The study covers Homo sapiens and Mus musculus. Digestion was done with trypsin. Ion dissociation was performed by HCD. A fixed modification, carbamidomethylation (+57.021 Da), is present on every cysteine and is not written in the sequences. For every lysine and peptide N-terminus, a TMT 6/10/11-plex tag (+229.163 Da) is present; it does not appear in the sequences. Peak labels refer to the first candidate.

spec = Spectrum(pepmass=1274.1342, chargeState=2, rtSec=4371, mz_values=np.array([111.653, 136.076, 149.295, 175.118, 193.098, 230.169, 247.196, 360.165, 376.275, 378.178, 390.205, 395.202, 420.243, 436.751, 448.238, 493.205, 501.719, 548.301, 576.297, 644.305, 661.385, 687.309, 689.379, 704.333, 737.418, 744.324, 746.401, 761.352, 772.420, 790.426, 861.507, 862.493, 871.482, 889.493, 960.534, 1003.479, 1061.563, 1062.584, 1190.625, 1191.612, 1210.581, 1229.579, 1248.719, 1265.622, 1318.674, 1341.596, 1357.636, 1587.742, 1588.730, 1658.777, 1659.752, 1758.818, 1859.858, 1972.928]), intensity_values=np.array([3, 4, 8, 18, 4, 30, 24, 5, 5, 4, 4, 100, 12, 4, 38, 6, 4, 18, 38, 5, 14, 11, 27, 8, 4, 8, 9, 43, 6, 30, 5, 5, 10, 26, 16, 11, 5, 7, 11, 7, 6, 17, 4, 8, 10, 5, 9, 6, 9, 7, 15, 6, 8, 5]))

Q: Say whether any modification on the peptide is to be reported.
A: Yes, it bears dioxidation on W1.

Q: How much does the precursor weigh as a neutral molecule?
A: 2546.254 Da. Working: subtract the proton mass 1.00728 from the m/z, then multiply by 2.

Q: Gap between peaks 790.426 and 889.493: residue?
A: The observed gap, 99.067, agrees with the residue mass of valine (V), 99.068.

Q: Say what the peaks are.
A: {"175.118": "y1+ +R", "395.202": "y3+ +GY", "704.333": "y6+ +PPD", "761.352": "y7+ +G", "1003.479": "y9+ +LE", "1229.579": "y11+ +PE", "1357.636": "y12+ +Q", "1658.777": "y15+ +ATE", "448.238": "b1+ +W(diox)", "576.297": "b2+ +Q", "689.379": "b3+ +L", "790.426": "b4+ +T", "889.493": "b5+ +V", "960.534": "b6+ +A", "1190.625": "b8+ +TE", "1318.674": "b9+ +Q", "378.178": "y3-NH3+", "493.205": "y4-NH3+", "687.309": "y6-NH3+", "744.324": "y7-NH3+", "772.420": "b4-H2O+", "871.482": "b5-H2O+", "420.243": "a1+", "548.301": "a2+", "661.385": "a3+", "1265.622": "precursor-NH3++", "136.076": "immonium Y", "230.169": "cleaved tag"}

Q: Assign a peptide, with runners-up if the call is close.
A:
  W(diox)QLTVATEQPELEGPPDGYR (very likely)

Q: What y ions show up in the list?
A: y1, y3, y6, y7, y9, y11, y12 and y15.

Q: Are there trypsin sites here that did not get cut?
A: No missed cleavages.

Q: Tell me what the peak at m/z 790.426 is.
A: m/z 790.426 is b4+: the first 4 residues (WQLT), charge 1+.